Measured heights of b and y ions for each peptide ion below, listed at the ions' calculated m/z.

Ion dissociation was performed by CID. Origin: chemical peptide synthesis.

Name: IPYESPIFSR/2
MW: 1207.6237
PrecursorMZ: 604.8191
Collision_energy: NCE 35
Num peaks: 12
211.144 2 b2
374.207 2 b3
409.219 2 y3
499.751 2 y8^2
503.250 4 b4
548.277 100 y9^2
590.282 3 b5
619.356 12 y5
706.388 19 y6
835.431 15 y7
998.494 21 y8
1095.547 4 y9

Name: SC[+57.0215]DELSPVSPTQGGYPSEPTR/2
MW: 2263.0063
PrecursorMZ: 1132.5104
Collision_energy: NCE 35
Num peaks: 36
363.097 1 b3
373.219 10 y3
492.139 3 b4
502.262 2 y4
589.294 2 y5
605.224 6 b5
686.347 78 y6
692.256 11 b6
786.886 9 y15^2
789.308 2 b7
830.402 6 y16^2
849.410 8 y7
886.944 4 y17^2
888.377 24 b8
906.432 6 y8
951.466 2 y18^2
963.453 28 y9
975.409 19 b9
1008.979 1 y19^2
1072.462 1 b10
1088.994 3 y20^2
1091.512 8 y10
1173.509 2 b11
1192.559 1 y11
1289.612 68 y12
1301.568 12 b12
1358.589 5 b13
1376.644 96 y13
1415.611 4 b14
1475.713 3 y14
1572.765 100 y15
1578.674 44 b15
1659.797 31 y16
1762.759 2 b17
1772.881 3 y17
1891.801 13 b18

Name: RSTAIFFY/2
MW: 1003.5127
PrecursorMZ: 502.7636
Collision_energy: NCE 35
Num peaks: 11
182.081 40 y1
244.140 3 b2
329.150 39 y2
338.692 4 b6^2
412.227 56 b7^2
416.225 4 b4
476.218 37 y3
529.309 48 b5
589.302 3 y4
676.378 54 b6
823.446 100 b7

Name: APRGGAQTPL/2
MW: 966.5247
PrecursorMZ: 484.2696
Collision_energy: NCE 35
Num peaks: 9
229.155 74 y2
325.198 2 b3
330.202 12 y3
370.196 2 b8^2
418.722 7 b9^2
510.278 1 b6
638.337 13 b7
643.341 1 y7
739.385 100 b8

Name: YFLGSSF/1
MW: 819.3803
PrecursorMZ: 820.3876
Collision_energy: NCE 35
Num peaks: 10
253.118 4 y2
311.139 18 b2
340.150 4 y3
397.172 9 y4
424.223 14 b3
481.245 18 b4
510.256 100 y5
568.277 39 b5
655.309 54 b6
657.324 5 y6

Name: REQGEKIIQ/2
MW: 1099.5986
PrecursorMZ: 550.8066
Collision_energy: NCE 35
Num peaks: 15
260.160 44 y2
286.151 8 b2
364.688 3 b6^2
373.245 3 y3
414.210 17 b3
421.230 62 b7^2
471.231 13 b4
472.756 8 y8^2
477.772 100 b8^2
501.340 14 y4
600.274 46 b5
687.404 4 y6
728.369 54 b6
841.453 72 b7
954.537 54 b8

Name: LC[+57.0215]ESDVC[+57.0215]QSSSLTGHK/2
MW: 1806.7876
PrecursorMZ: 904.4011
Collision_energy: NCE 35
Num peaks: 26
274.122 7 b2
284.172 3 y2
341.193 7 y3
403.165 10 b3
442.241 17 y4
490.197 3 b4
555.325 14 y5
605.224 17 b5
642.357 21 y6
703.322 14 y13^2
704.292 14 b6
729.389 24 y7
767.844 21 y14^2
816.421 41 y8
831.348 10 b15^2
847.859 17 y15^2
864.323 31 b7
944.480 24 y9
992.381 7 b8
1104.510 100 y10
1203.579 31 y11
1253.477 3 b11
1318.606 21 y12
1366.561 7 b12
1405.638 17 y13
1534.680 10 y14

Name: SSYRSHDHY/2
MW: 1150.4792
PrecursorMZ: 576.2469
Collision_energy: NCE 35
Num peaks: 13
182.081 2 y1
319.140 24 y2
417.180 4 b7^2
434.167 6 y3
485.710 100 b8^2
489.215 4 y7^2
494.236 7 b4
532.731 5 y8^2
658.258 2 y5
718.327 13 b6
814.359 2 y6
833.354 53 b7
970.413 2 b8

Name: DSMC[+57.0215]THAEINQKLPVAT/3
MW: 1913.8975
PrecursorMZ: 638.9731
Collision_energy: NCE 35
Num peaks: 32
191.103 2 y2
387.224 9 y4
435.756 4 y8^2
466.665 3 b8^2
492.298 3 y9^2
494.137 2 b4
500.308 5 y5
523.208 6 b9^2
556.819 2 y10^2
580.229 14 b10^2
592.338 3 y11^2
595.185 15 b5
628.403 6 y6
644.258 2 b11^2
660.867 1 y12^2
708.306 10 b12^2
711.391 1 y13^2
732.244 3 b6
756.461 7 y7
764.848 44 b13^2
791.406 5 y14^2
803.281 1 b7
813.374 5 b14^2
856.927 4 y15^2
862.908 100 b15^2
870.504 3 y8
898.427 97 b16^2
900.443 2 y16^2
932.324 12 b8
1045.408 9 b9
1159.451 2 b10
1287.509 2 b11

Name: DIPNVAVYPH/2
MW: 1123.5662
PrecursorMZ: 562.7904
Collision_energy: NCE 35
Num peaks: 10
229.118 2 b2
416.193 15 y3
448.735 100 y8^2
515.261 3 y4
539.282 6 b5
586.298 7 y5
610.320 2 b6
709.388 15 b7
872.451 1 b8
896.462 8 y8

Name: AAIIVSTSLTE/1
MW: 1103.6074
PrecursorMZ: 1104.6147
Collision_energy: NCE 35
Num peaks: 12
369.250 2 b4
468.318 7 b5
550.272 1 y5
555.350 8 b6
637.304 10 y6
656.398 7 b7
736.372 10 y7
743.430 21 b8
849.456 5 y8
856.514 36 b9
957.562 100 b10
962.540 2 y9

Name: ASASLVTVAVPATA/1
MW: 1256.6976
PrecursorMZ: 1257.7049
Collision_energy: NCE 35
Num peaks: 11
458.261 2 y5
529.298 5 y6
628.366 4 y7
729.414 16 y8
800.451 33 b9
828.483 5 y9
899.520 100 b10
996.572 2 b11
1028.599 4 y11
1067.609 4 b12
1168.657 14 b13